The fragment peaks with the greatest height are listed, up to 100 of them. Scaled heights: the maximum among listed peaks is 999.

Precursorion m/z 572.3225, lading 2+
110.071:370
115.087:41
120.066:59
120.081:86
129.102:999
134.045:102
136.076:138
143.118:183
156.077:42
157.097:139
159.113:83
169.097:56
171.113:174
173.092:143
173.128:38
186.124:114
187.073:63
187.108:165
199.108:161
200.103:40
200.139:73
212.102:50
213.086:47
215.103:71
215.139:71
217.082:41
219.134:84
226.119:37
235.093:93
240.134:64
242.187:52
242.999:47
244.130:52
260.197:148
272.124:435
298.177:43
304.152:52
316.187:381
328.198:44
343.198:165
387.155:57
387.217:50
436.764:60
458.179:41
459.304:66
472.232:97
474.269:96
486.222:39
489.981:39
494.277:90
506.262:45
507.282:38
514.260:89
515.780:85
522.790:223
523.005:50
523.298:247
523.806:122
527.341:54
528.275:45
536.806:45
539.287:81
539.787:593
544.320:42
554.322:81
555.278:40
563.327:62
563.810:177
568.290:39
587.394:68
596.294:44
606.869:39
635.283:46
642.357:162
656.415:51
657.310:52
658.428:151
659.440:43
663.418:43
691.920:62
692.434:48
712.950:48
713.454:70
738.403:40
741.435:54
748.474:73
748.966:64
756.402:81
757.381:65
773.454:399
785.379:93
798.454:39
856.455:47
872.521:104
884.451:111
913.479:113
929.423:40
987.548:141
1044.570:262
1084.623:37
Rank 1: VGDVDAKAQKL
Probability: 99%
Modifications: none
Elemental formula: C49H86N14O17
Theoretical neutral mass: 1142.6295 Da
Precursor mass error: +0.8 ppm
Intensity explained: 35%
Backbone bonds with an ion: 7 of 10
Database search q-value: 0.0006
Species: Homo sapiens
Neutral mass: 1142.630 Da
Fragment annotation:
260.197,y2
587.394,y5
658.428,y6
773.454,y7
872.521,y8
436.764,y8 2+
987.548,y9
494.277,y9 2+
1044.570,y10
522.790,y10 2+
157.097,b2
272.124,b3
486.222,b5
884.451,b9
242.187,y2-H2O
129.102,a2
244.130,a3
856.455,a9
563.810,precursor-NH3 2+
328.198,int KAQ
387.155,int GDVD

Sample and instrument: Species listed for the study: Escherichia coli and Homo sapiens. These are peptides measured without any protease digest. Fragmentation was carried out by HCD, with Orbitrap Exploris 480 as the instrument.